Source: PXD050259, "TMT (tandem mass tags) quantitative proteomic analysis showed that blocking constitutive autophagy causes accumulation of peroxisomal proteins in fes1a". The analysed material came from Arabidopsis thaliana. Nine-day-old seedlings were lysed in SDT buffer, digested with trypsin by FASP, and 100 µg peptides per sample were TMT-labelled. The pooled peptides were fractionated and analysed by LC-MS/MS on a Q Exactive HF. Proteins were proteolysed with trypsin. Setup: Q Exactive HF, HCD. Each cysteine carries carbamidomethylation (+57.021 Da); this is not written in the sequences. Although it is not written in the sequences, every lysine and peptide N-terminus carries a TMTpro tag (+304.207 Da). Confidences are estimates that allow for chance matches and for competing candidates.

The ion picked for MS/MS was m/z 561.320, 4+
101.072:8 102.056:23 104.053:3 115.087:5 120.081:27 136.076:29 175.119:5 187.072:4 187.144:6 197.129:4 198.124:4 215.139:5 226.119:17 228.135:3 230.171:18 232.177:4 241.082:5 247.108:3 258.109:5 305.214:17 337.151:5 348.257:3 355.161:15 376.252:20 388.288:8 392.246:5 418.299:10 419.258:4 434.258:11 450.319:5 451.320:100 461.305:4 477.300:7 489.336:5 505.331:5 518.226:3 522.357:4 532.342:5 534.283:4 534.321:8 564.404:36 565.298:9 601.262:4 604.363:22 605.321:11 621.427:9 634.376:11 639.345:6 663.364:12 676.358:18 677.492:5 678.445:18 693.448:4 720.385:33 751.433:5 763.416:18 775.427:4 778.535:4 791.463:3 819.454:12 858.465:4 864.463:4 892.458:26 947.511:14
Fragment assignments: 451.320 = y1 +K; 564.404 = y2 +I; 677.492 = y3 +L; 778.535 = y4 +T; 376.252 = b1 +A; 477.300 = b2 +T; 534.321 = b3 +G; 663.364 = b4 +E; 720.385 = b5 +G; 819.454 = b6 +V; 947.511 = b7 +Q; 348.257 = a1; 791.463 = a6; 337.151 = internal PQE-H2O; 355.161 = internal PQE; 518.226 = internal PQEY; 101.072 = Q immonium; 102.056 = E immonium; 136.076 = Y immonium; 305.214 = tag ion
Ranking:
1. ATGEGVQPQEYTLIK, high
Intensity explained: 50% | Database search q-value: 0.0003 | Order not shown by the fragments: P8-Y11